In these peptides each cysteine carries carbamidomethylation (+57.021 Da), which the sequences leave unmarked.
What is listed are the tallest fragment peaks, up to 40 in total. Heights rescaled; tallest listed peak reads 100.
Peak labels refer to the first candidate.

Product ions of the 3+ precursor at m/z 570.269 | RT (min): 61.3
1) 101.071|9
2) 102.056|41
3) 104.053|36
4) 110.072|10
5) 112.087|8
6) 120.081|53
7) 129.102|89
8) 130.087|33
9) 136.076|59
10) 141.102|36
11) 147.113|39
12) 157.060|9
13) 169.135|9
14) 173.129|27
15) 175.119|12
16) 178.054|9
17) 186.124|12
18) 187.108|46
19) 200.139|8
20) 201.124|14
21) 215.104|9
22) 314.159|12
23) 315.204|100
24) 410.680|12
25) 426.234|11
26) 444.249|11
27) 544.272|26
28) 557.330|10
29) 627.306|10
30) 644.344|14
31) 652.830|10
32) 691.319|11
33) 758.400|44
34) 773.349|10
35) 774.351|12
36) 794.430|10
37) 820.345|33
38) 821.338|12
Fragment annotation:
y1 +K 147.113
y3 +PA 315.204
y4 +E 444.249
y5 +I 557.330
y7 +NS 758.400
b6 544.272
b7 +M(ox) 691.319
b8 +E 820.345
b8++ 410.680
y1-H2O 129.102
y1-NH3 130.087
y2-H2O 200.139
y2-NH3 201.124
y4-H2O 426.234
y14-NH3++ 774.351
internal GK 186.124
immonium E 102.056
immonium M 104.053
Ranking:
- SGKDGVM(ox)EMNSIEPAK - fairly high, 95%
Modified residues: oxidation on M7; Chemical formula: C69H117N19O27S2; Backbone bonds with an ion: 8 of 15; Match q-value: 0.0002; Organism: Homo sapiens; Stretches of unproven order: S1-V6, N10-S11, P14-A15

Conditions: The study covers Homo sapiens and Mus musculus. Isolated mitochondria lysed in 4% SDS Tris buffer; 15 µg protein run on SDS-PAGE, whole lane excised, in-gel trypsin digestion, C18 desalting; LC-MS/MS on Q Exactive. Conditions of this sample: material: iPSC-derived cardiomyocytes; time: day 17 of differentiation; extract: mitochondria-enriched protein extract. Protein digestion was performed with trypsin. Data acquired on Q Exactive.